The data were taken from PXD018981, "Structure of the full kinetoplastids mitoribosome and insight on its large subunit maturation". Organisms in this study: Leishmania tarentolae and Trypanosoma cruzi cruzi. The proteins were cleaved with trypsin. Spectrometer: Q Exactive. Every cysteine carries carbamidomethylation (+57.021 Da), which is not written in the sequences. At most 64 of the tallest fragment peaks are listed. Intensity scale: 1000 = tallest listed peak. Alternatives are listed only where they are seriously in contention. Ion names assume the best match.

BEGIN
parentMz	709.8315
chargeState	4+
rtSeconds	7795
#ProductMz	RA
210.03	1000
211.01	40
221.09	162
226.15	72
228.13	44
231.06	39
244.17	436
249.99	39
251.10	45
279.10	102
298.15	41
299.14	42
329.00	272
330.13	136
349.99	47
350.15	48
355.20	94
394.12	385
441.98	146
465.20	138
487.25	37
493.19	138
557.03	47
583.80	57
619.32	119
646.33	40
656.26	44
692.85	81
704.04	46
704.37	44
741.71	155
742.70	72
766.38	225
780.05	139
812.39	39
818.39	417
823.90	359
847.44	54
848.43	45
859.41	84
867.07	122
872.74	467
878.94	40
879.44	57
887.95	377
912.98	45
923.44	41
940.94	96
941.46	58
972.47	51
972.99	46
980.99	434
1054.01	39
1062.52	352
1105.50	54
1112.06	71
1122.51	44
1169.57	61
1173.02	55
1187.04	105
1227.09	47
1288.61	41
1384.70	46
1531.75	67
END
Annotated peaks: [(244.17, "y2+ +PK"), (487.25, "y4+ +NE"), (583.80, "y10++"), (619.32, "y11++ +A"), (1384.70, "y12+ +F"), (692.85, "y12++"), (1531.75, "y13+ +F"), (766.38, "y13++"), (823.90, "y14++ +D"), (887.95, "y15++ +K"), (980.99, "y16++ +W"), (1062.52, "y17++ +Y"), (1112.06, "y18++ +V"), (741.71, "y18+++"), (1169.57, "y19++ +D"), (780.05, "y19+++"), (1227.09, "y20++ +D"), (818.39, "y20+++"), (872.74, "y21+++ +Y"), (221.09, "b2+ +GY"), (226.15, "y2-H2O+"), (355.20, "y3-H2O+"), (848.43, "y7-H2O+"), (878.94, "y15-H2O++"), (879.44, "y15-NH3++"), (972.47, "y16-NH3++"), (1054.01, "y17-NH3++"), (228.13, "int. LN"), (231.06, "int. DD"), (251.10, "int. YD-CO"), (279.10, "int. YD"), (330.13, "int. DDV"), (350.15, "int. YW"), (394.12, "int. YDD")]
First choice: GYYDDVYWKDFFAGSREHLNEPK
P(correct): 99%
Modifications: none
Theoretical neutral mass: 2835.2929 Da
Cleavages seen: 14 of 22
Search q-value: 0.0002